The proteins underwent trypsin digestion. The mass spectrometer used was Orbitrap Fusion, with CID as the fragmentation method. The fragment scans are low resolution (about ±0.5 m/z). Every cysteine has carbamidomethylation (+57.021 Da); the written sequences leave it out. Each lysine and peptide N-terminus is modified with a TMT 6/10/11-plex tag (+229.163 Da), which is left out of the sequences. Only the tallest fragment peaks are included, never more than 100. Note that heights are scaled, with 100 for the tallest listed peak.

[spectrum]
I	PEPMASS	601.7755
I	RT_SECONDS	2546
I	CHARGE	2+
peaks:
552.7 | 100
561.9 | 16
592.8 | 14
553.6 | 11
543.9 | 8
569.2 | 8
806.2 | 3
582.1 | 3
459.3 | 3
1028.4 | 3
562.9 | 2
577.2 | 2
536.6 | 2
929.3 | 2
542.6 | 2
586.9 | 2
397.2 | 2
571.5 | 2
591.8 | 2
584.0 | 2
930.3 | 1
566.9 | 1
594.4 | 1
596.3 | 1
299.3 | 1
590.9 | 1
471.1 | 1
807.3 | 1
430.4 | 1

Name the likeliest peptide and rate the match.
S(ph)MSENAVR (0.98)

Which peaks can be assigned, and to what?
y4 459.3, y7 806.2, b6 929.3, b7 1028.4, b2-H3PO4 430.4, b7-H3PO4 930.3, precursor-H3PO4^2 552.7, precursor-H2O^2 592.8, y7 M+1 807.3

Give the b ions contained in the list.
b6 and b7.